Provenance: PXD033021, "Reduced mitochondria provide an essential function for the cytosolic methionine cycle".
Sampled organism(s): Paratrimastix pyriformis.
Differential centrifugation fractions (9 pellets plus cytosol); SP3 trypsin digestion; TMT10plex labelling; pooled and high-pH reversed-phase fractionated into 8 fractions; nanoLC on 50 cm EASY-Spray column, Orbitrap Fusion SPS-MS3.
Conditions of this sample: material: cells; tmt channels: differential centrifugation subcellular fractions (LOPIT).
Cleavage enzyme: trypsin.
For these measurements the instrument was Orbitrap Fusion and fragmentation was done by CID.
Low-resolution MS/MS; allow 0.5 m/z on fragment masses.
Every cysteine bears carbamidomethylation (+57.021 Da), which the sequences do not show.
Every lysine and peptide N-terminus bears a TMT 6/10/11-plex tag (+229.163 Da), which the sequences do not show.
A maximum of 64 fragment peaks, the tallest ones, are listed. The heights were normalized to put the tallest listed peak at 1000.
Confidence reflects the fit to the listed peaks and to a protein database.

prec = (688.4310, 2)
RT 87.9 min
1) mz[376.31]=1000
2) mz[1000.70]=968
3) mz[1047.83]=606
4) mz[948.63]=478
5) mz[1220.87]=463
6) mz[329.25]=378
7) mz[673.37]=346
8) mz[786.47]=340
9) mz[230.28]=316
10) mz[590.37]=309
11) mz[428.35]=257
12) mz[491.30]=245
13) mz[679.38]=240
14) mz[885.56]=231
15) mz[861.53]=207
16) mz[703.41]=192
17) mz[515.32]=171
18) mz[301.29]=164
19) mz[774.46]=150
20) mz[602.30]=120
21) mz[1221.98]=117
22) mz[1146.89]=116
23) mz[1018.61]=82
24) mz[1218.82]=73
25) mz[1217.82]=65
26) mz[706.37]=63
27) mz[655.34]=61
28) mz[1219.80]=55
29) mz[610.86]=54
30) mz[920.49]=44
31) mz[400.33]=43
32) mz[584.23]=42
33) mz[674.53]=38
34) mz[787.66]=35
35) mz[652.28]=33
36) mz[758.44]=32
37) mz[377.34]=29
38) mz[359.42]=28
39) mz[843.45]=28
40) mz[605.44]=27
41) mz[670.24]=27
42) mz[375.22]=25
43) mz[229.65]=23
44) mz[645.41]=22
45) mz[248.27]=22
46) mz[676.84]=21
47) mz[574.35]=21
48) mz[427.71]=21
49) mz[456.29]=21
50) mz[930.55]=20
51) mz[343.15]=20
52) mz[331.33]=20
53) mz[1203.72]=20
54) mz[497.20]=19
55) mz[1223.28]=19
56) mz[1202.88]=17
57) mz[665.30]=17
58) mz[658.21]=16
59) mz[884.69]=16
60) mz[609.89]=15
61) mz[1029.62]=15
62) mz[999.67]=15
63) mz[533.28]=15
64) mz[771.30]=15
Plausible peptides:
  VVSSAIVDK, very high
Molecular formula: C56[13C]8H112N12[15N]2O18
Monoisotopic mass: 1374.8488 Da
Precursor error: -1.0 ppm
Share of listed intensity explained: 77%
Backbone bonds with an ion: 8 of 8
Precursor neutral mass: 1374.847 Da
Stretches of unproven order: none
Peak assignments:
| m/z | ion |
|---|---|
| 376.31 | y1 |
| 491.30 | y2 |
| 590.37 | y3 |
| 703.41 | y4 |
| 774.46 | y5 |
| 861.53 | y6 |
| 948.63 | y7 |
| 1047.83 | y8 |
| 329.25 | b1 |
| 428.35 | b2 |
| 515.32 | b3 |
| 602.30 | b4 |
| 673.37 | b5 |
| 786.47 | b6 |
| 885.56 | b7 |
| 1000.70 | b8 |
| 843.45 | y6-H2O |
| 930.55 | y7-H2O |
| 1029.62 | y8-H2O |
| 655.34 | b5-H2O |
| 301.29 | a1 |
| 400.33 | a2 |
| 574.35 | a4 |
| 645.41 | a5 |
| 758.44 | a6 |
| 679.38 | parent-H2O++ |
| 377.34 | y1 13C |
| 674.53 | b5 13C |
| 787.66 | b6 13C |